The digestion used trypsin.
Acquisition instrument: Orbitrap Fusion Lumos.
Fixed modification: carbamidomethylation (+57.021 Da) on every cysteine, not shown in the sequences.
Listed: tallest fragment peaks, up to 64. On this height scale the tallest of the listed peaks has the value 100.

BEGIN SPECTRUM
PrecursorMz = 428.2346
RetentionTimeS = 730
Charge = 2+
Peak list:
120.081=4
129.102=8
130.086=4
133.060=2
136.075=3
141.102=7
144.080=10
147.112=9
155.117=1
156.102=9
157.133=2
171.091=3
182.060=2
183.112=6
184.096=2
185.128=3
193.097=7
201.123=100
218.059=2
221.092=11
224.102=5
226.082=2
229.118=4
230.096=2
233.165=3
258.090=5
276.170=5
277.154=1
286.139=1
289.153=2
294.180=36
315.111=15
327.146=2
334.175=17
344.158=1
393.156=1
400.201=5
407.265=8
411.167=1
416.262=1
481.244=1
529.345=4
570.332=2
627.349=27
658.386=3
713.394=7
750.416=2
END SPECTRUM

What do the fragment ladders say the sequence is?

Precursor neutral mass is 854.455 Da (m/z 428.2346, charge state 2+).

y series, read from the C-terminus, starting from water plus a proton (19.018):
y1 147.112: +128.094 = K
y2 294.180: +147.068 = F
y3 407.265: +113.085 = L/I
y4 570.332: +163.067 = Y
y5 627.349: +57.017 = G
Gap between the last y ion and the whole peptide (MH+): 228.11 = possibly D + L/I, or E + V, or M + P

b series, N-terminal residue first, counted from a proton (1.007):
b2 229.118: +228.111 = possibly D + L/I, or E + V, or M + P
b3 286.139: +57.021 = G

What the steps support is (228.111 Da)GYLFK; they leave the rest open. L = Leu or Ile.

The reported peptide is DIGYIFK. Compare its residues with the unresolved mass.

- DI: calculated 228.111, observed 228.111
The peptide's calculated mass is 854.454 Da.

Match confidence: 99%
What each peak is: 120.081 [imm F], 129.102 [y(1)-H2O+], 130.086 [y(1)-NH3+], 136.075 [imm Y], 147.112 [y(1)+], 193.097 [internal GY-CO], 201.123 [a(2)+], 221.092 [internal GY], 229.118 [b(2)+], 276.170 [y(2)-H2O+], 277.154 [y(2)-NH3+], 286.139 [b(3)+], 294.180 [y(2)+], 334.175 [internal IGY], 407.265 [y(3)+], 481.244 [internal GYIF], 570.332 [y(4)+], 627.349 [y(5)+]